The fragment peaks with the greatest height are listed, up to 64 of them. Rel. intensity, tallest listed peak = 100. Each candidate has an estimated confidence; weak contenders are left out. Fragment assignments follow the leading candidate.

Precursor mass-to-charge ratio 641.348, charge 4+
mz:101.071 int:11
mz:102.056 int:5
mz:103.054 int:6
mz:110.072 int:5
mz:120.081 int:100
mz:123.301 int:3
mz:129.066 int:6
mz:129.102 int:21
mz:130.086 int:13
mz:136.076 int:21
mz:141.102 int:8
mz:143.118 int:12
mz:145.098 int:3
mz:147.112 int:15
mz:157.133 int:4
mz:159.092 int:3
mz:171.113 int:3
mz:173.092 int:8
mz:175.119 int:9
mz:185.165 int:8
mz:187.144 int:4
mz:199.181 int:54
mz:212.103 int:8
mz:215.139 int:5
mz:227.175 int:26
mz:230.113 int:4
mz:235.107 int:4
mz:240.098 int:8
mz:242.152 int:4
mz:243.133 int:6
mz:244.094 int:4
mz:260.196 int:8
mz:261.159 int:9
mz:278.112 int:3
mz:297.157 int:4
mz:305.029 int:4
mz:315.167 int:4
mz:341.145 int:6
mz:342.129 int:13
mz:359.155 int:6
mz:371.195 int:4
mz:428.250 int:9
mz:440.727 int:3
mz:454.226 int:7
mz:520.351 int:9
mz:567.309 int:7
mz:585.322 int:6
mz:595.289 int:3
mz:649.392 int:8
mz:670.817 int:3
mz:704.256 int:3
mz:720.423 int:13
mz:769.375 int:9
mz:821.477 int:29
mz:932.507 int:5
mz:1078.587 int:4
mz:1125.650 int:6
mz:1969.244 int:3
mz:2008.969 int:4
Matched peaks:
  147.112 y1
  260.196 y2
  187.144 y3^2
  520.351 y4
  649.392 y5
  720.423 y6
  821.477 y7
  227.175 b2
  585.322 b5
  1125.650 b10
  129.102 y1-H2O
  130.086 y1-NH3
  932.507 y8-NH3
  1078.587 y9-H2O
  567.309 b5-H2O
  199.181 a2
  143.118 int IG-CO
  145.098 int TA-CO
  171.113 int IG
  173.092 int TA
  212.103 int QT-H2O
  215.139 int TI
  230.113 int QT
  243.133 int IE
  261.159 int FL
  297.157 int GEK-H2O
  315.167 int GEK
  341.145 int EQT-H2O
  342.129 int PED
  359.155 int EQT
  371.195 int IEQ
  428.250 int IGEK
  101.071 imm. Q
  102.056 imm. E
  120.081 imm. F
ID: IIEQTIGEKLPEDFQTAEFLLK (0.90)
Mods: none
Theoretical neutral mass: 2561.3629 Da
Backbone bonds with an ion: 10 of 21
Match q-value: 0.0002
Source protein: Acetyl-coenzyme A carboxylase carboxyl transferase subunit beta (accD, C0SP93)
Protein's organism: Bacillus subtilis

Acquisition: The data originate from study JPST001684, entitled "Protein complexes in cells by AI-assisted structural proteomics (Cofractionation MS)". Organism of origin: Bacillus subtilis subsp. subtilis str. 168. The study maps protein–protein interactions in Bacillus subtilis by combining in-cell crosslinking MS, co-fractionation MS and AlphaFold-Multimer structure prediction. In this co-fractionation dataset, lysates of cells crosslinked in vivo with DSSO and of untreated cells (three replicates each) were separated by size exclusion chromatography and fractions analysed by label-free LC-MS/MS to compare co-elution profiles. Proteins were cut into peptides with trypsin. The instrument in this experiment was Q Exactive.